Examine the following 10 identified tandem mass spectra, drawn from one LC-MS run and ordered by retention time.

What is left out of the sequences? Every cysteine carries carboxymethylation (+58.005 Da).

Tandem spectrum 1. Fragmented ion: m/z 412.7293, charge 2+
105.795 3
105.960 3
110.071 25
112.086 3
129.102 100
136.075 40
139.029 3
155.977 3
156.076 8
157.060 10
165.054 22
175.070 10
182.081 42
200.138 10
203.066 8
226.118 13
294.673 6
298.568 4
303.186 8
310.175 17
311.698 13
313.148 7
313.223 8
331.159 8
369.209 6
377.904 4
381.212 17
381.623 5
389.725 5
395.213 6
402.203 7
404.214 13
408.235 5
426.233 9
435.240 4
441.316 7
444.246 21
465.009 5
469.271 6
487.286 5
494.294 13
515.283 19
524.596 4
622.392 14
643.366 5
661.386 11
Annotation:
- 182.081: y1+
- 310.175: y2+
- 381.212: y3+
- 494.294: y4+
- 622.392: y5+
- 311.698: y5++
- 369.209: y6++
- 203.066: b2+
- 331.159: b3+
- 444.246: b4+
- 515.283: b5+
- 643.366: b6+
- 303.186: y5-NH3++
- 313.148: b3-H2O+
- 426.233: b4-H2O+
- 175.070: a2+
- 487.286: a5+
- 404.214: precursor-NH3++
- 200.138: int. AK
- 313.223: int. KIA
- 441.316: int. KIAK
- 136.075: imm Y
Possible identities:
#1 SDKIAKY (prob. 95%)
Precursor mass error: +0.1 ppm | Bond coverage: 6 of 6 | Order not shown by the fragments: none

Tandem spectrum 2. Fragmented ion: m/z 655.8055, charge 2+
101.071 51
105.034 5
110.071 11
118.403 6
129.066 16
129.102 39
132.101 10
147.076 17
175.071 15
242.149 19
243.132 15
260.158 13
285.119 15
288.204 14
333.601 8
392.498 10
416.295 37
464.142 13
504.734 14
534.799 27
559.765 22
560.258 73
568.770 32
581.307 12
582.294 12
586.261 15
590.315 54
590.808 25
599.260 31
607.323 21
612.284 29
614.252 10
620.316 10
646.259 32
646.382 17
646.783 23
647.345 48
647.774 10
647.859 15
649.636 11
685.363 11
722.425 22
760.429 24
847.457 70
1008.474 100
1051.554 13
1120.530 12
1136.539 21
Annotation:
- 132.101: y1+
- 288.204: y2+
- 416.295: y3+
- 646.382: y5+
- 760.429: y6+
- 847.457: y7+
- 1008.474: y8+
- 504.734: y8++
- 1136.539: y9+
- 568.770: y9++
- 612.284: y10++
- 175.071: b2+
- 464.142: b4+
- 559.765: y9-H2O++
- 560.258: y9-NH3++
- 285.119: b3-H2O+
- 147.076: a2+
- 101.071: imm Q
Possible identities:
#1 SSQCSNTEKRL (prob. 99%)
Precursor mass error: +2.5 ppm | Bond coverage: 9 of 10 | Order not shown by the fragments: T7-E8

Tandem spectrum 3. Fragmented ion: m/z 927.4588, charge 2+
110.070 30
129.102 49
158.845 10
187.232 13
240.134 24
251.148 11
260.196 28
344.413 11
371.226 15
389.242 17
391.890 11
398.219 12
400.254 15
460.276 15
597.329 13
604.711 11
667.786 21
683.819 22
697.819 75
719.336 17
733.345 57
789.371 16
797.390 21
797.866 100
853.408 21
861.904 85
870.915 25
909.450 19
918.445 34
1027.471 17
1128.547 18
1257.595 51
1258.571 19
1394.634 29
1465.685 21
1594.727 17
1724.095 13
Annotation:
- 260.196: y2+
- 389.242: y3+
- 460.276: y4+
- 597.329: y5+
- 797.390: y13++
- 398.219: b3+
- 1128.547: b9+
- 1257.595: b10+
- 1394.634: b11+
- 697.819: b11++
- 1465.685: b12+
- 733.345: b12++
- 1594.727: b13+
- 797.866: b13++
- 861.904: b14++
- 371.226: y3-H2O+
- 853.408: b14-NH3++
- 918.445: precursor-H2O++
- 251.148: int. LH
- 110.070: imm H
Possible identities:
#1 FLHQSREETEHAEKL (prob. 98%)
Precursor mass error: -2.0 ppm | Bond coverage: 8 of 14 | Order not shown by the fragments: F1-L2, Q4-T9

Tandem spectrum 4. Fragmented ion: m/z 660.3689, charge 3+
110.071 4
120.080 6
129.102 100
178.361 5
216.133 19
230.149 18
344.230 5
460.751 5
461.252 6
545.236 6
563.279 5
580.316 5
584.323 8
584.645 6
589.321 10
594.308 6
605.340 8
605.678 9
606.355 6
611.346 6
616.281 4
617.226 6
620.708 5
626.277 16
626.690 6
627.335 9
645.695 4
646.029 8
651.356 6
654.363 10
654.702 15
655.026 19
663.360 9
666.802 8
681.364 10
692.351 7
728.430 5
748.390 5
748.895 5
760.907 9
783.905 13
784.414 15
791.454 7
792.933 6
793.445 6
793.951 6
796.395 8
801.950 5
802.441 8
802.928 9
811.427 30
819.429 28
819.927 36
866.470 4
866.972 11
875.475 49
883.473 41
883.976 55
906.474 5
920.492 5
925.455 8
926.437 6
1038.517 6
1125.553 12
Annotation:
- 663.360: y5+
- 791.454: y6+
- 920.492: y7+
- 460.751: y7++
- 760.907: y12++
- 811.427: y13++
- 875.475: y14++
- 626.690: y15+++
- 230.149: b2+
- 793.951: b13++
- 802.441: y13-H2O++
- 802.928: y13-NH3++
- 866.470: y14-H2O++
- 866.972: y14-NH3++
- 654.363: precursor-H2O+++
- 654.702: precursor-NH3+++
- 120.080: imm F
- 461.252: y7++ isotope
Possible identities:
#1 TKKTKLTEEEKNRLNF (prob. 90%)
Precursor mass error: +0.1 ppm | Bond coverage: 8 of 15 | Order not shown by the fragments: K5-E9, N12-R13, L14-F16

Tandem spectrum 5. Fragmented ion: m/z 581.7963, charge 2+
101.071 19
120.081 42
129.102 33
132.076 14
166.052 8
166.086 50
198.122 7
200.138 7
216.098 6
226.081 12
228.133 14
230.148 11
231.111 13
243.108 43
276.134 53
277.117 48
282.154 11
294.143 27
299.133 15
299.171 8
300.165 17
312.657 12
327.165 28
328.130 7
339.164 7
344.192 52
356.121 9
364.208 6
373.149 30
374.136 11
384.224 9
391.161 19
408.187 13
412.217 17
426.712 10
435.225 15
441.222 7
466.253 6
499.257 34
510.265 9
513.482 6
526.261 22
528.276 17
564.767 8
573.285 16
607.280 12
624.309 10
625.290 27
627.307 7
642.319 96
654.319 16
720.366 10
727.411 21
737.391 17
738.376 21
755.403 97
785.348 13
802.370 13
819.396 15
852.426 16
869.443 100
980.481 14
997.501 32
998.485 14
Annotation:
- 166.086: y1+
- 294.143: y2+
- 408.187: y3+
- 819.396: y7+
- 230.148: b2+
- 344.192: b3+
- 528.276: b5+
- 642.319: b6+
- 755.403: b7+
- 869.443: b8+
- 435.225: b8++
- 997.501: b9+
- 499.257: b9++
- 276.134: y2-H2O+
- 277.117: y2-NH3+
- 391.161: y3-NH3+
- 802.370: y7-NH3+
- 327.165: b3-NH3+
- 510.265: b5-H2O+
- 624.309: b6-H2O+
- 625.290: b6-NH3+
- 312.657: b6-H2O++
- 737.391: b7-H2O+
- 738.376: b7-NH3+
- 426.712: b8-NH3++
- 980.481: b9-NH3+
- 727.411: a7+
- 573.285: precursor-NH3++
- 200.138: int. NI-CO
- 216.098: int. TN
- 228.133: int. NI
- 243.108: int. NQ
- 299.133: int. NPS
- 412.217: int. PSNI
- 526.261: int. PSNIN
- 654.319: int. PSNINQ
- 101.071: imm Q
- 120.081: imm F
Possible identities:
#1 KTNPSNINQF (prob. 98%)
Precursor mass error: +0.2 ppm | Bond coverage: 7 of 9 | Order not shown by the fragments: K1-T2, P4-S5

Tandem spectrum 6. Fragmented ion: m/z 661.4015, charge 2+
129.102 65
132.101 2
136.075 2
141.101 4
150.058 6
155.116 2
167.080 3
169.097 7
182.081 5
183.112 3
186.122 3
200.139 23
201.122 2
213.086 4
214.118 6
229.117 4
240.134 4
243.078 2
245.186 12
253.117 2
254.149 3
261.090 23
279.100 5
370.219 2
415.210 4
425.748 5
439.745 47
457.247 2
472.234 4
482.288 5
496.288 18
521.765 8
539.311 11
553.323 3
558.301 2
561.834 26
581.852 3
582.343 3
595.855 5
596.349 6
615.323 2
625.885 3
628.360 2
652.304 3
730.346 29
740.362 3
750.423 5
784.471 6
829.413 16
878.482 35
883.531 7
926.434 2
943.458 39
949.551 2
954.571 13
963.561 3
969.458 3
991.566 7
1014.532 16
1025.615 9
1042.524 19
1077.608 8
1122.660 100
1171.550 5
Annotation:
- 132.101: y1+
- 245.186: y2+
- 628.360: y6+
- 784.471: y7+
- 883.531: y8+
- 954.571: y9+
- 1025.615: y10+
- 1122.660: y11+
- 561.834: y11++
- 625.885: y12++
- 200.139: b2+
- 949.551: b10+
- 1077.608: b11+
- 539.311: b11++
- 595.855: b12++
- 553.323: y11-NH3++
- 183.112: b2-NH3+
- 240.134: int. PAA
Possible identities:
#1 AKPAAVRSPAQIL (prob. 99%)
Precursor mass error: +0.5 ppm | Bond coverage: 10 of 12 | Order not shown by the fragments: S8-A10

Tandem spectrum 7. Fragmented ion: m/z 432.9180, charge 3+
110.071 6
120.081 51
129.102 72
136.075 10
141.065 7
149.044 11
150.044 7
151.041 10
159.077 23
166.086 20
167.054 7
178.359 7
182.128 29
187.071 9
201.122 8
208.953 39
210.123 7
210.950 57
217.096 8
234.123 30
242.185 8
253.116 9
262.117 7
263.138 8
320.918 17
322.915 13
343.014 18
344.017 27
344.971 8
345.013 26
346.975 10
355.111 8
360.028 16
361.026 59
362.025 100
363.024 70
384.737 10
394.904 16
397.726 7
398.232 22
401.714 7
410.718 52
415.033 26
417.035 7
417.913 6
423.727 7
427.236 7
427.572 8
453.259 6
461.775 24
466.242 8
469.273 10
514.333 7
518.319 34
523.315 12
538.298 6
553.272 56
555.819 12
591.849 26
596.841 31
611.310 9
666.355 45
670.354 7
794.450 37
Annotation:
- 466.242: y3+
- 553.272: y4+
- 666.355: y5+
- 794.450: y6+
- 397.726: y6++
- 461.775: y7++
- 518.319: y8++
- 591.849: y9++
- 394.904: y9+++
- 262.117: b2+
- 453.259: y7-NH3++
- 234.123: a2+
- 427.236: precursor-NH3+++
- 120.081: imm F
- 136.075: imm Y
- 427.572: precursor-NH3+++ isotope
Possible identities:
#1 NFLKKISQRY (prob. 99%)
Precursor mass error: -2.2 ppm | Bond coverage: 7 of 9 | Order not shown by the fragments: Q8-Y10

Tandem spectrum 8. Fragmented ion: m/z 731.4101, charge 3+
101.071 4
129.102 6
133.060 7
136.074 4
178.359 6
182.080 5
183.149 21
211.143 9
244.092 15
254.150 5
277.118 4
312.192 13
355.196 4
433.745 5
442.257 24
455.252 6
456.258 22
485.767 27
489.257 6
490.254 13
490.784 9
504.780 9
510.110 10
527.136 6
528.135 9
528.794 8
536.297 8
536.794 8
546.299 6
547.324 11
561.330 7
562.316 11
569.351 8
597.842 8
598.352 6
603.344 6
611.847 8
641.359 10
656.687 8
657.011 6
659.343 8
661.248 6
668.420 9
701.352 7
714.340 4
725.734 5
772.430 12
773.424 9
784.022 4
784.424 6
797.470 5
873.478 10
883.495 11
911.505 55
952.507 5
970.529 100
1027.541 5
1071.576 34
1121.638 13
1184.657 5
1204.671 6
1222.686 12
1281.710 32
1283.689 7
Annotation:
- 659.343: y5+
- 772.430: y6+
- 873.478: y7+
- 970.529: y8+
- 485.767: y8++
- 1071.576: y9+
- 536.297: y9++
- 1184.657: y10+
- 1281.710: y11+
- 641.359: y11++
- 244.092: b2+
- 911.505: b8+
- 456.258: b8++
- 504.780: b9++
- 1121.638: b10+
- 561.330: b10++
- 1222.686: b11+
- 611.847: b11++
- 1204.671: b11-H2O+
- 725.734: precursor-NH3+++
- 183.149: int. PI-CO
- 211.143: int. PI
- 312.192: int. PIT
- 101.071: imm Q
- 536.794: y9++ isotope
Possible identities:
#1 DQVKRNAVPITPTLNREQL (prob. 90%)
Precursor mass error: +0.5 ppm | Bond coverage: 8 of 18 | Order not shown by the fragments: D1-Q2, V3-V8, N15-L19

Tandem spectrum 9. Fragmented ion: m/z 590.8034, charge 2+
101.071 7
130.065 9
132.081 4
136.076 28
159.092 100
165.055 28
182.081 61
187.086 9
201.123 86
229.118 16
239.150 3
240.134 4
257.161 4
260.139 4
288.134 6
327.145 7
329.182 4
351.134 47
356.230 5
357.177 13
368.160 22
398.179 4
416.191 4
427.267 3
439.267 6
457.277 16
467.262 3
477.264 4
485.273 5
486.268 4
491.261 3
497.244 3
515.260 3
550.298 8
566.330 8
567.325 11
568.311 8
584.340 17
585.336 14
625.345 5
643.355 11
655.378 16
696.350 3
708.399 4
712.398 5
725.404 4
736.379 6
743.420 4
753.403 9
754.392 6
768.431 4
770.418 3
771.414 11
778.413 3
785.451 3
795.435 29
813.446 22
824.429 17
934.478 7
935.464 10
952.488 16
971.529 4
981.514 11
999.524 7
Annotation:
- 182.081: y1+
- 368.160: y2+
- 824.429: y7+
- 952.488: y8+
- 229.118: b2+
- 357.177: b3+
- 485.273: b4+
- 584.340: b5+
- 655.378: b6+
- 712.398: b7+
- 813.446: b8+
- 999.524: b9+
- 934.478: y8-H2O+
- 935.464: y8-NH3+
- 467.262: b4-H2O+
- 566.330: b5-H2O+
- 795.435: b8-H2O+
- 981.514: b9-H2O+
- 491.261: b9-H2O++
- 201.123: a2+
- 329.182: a3+
- 457.277: a4+
- 785.451: a8+
- 971.529: a9+
- 257.161: int. QK
- 260.139: int. TW-CO
- 288.134: int. TW
- 356.230: int. QKV
- 416.191: int. AGTW
- 427.267: int. QKVA
- 101.071: imm Q
- 136.076: imm Y
- 159.092: imm W
Possible identities:
#1 DIQKVAGTWY (prob. 99%)
Precursor mass error: -0.1 ppm | Bond coverage: 8 of 9 | Order not shown by the fragments: D1-I2

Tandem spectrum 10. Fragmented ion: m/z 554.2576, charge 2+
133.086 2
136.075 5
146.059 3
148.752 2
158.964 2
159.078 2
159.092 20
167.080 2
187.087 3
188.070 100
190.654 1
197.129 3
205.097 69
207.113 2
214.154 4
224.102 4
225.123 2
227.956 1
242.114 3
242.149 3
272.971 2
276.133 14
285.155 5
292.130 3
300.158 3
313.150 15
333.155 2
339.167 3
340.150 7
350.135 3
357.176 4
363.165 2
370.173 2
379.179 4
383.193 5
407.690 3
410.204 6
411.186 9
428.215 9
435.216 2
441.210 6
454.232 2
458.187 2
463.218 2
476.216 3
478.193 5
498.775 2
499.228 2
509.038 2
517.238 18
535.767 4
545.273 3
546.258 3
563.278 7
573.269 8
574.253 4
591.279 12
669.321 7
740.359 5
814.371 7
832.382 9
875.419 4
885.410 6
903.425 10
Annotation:
- 205.097: y1+
- 276.133: y2+
- 333.155: y3+
- 517.238: y5+
- 242.149: b2+
- 357.176: b3+
- 428.215: b4+
- 591.279: b5+
- 832.382: b8+
- 903.425: b9+
- 187.087: y1-H2O+
- 499.228: y5-H2O+
- 225.123: b2-NH3+
- 339.167: b3-H2O+
- 340.150: b3-NH3+
- 410.204: b4-H2O+
- 411.186: b4-NH3+
- 573.269: b5-H2O+
- 574.253: b5-NH3+
- 814.371: b8-H2O+
- 885.410: b9-H2O+
- 214.154: a2+
- 563.278: a5+
- 875.419: a9+
- 224.102: int. PSG-H2O
- 242.114: int. PSG
- 313.150: int. PSGA
- 350.135: int. DAY
- 463.218: int. LDAY
- 136.075: imm Y
- 159.092: imm W
Possible identities:
#1 QLDAYPSGAW (prob. 99%)
Precursor mass error: -2.4 ppm | Bond coverage: 7 of 9 | Order not shown by the fragments: Q1-L2, P6-S7

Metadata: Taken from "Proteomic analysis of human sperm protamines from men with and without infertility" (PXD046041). Source species: Homo sapiens. The study assesses protamine isoforms and post-translational modifications in human sperm to find how they differ in infertile men with reduced sperm motility or low sperm count. Sperm from fertile normozoospermic men, infertile asthenozoospermic men and infertile oligoasthenoteratozoospermic men were analysed by top-down and bottom-up LC-MS. These bottom-up runs digest gel-isolated protamine bands with trypsin, chymotrypsin or elastase. Experimental condition: material: sperm; extract: acid-extracted protamines, gel bands of protamine 1 and 2. Protein cleavage by chymotrypsin. These spectra were measured on Orbitrap Fusion Lumos.